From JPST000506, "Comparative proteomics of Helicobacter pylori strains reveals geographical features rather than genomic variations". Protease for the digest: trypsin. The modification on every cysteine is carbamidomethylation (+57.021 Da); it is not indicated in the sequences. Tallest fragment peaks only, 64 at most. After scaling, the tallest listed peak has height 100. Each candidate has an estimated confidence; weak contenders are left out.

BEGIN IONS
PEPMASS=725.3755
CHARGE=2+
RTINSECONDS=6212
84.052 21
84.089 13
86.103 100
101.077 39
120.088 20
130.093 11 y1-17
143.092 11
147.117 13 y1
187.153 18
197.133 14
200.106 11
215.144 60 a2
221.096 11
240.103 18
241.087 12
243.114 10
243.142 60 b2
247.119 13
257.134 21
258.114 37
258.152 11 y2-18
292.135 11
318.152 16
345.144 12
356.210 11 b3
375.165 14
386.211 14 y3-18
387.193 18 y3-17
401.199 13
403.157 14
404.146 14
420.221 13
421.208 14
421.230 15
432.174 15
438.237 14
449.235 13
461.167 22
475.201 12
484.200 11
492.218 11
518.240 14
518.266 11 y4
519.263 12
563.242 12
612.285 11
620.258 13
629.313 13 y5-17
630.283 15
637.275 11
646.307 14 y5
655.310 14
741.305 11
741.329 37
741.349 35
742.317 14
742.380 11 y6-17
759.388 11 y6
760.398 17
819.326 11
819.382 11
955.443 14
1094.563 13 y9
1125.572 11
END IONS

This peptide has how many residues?
It contains 12 residues.

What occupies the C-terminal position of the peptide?
It is lysine (K).

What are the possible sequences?
LEISTFLQNQEK (confidence 0.99)

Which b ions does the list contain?
b2 and b3.